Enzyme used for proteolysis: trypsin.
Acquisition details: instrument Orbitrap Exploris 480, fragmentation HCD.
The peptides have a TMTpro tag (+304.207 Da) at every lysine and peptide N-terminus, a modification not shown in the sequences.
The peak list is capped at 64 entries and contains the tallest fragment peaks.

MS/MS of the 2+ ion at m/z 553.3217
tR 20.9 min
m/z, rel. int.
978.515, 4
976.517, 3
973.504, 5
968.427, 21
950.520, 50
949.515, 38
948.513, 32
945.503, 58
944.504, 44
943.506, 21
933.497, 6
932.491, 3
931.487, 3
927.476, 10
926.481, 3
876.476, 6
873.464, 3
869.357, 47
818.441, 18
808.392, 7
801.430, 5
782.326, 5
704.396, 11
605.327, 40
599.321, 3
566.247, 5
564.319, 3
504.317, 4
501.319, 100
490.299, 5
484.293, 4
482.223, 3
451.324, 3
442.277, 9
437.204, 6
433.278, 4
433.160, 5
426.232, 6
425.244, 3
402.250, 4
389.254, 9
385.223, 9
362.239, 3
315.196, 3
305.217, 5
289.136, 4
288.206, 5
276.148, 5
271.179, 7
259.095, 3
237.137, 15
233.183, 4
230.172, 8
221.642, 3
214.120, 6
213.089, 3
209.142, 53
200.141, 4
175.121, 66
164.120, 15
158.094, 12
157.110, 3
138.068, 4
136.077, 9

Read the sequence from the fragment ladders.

Since the precursor at m/z 553.3217 has charge 2+, its neutral mass is 1104.629 Da.

y ions, from the C-terminus, starting at water plus a proton (19.018):
y1 175.121: +156.103 = R
y2 288.206: +113.085 = L/I
y3 402.250: +114.044 = N
y4 501.319: +99.069 = V
From the final y ion to the full peptide (MH+): 604.32 = maybe H + Y, or N + W, after taking off the terminal +304.21; order not shown

b series read N-terminus first; origin at a proton (1.007):
b1 362.239: +361.232 = G with the terminal +304.21
b 490.299: +128.060 = maybe Q, or A + G; order not shown
b 605.327: +115.028 = D
b 704.396: +99.069 = V
b 818.441: +114.045 = N
Subtract the last b ion from the whole peptide (MH+, less water): 269.18 = maybe L/I + R; order not shown

That gives G[128.060 Da]DVNLR; these steps do not settle the rest. I and L are not distinguished.

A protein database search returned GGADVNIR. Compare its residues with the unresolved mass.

- GA: calculated 128.059, observed 128.060
The peptide's calculated mass is 1104.621 Da.

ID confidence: 99%
Peak labels: y1 175.121 | y2 288.206 | y3 402.250 | y4 501.319 | b1 362.239 | b3 490.299 | b4 605.327 | b5 704.396 | b6 818.441 | y1-18 157.110 | y1-17 158.094 | y2-17 271.179 | y3-17 385.223 | y4-17 484.293 | y5-17 599.321 | whole tag 305.217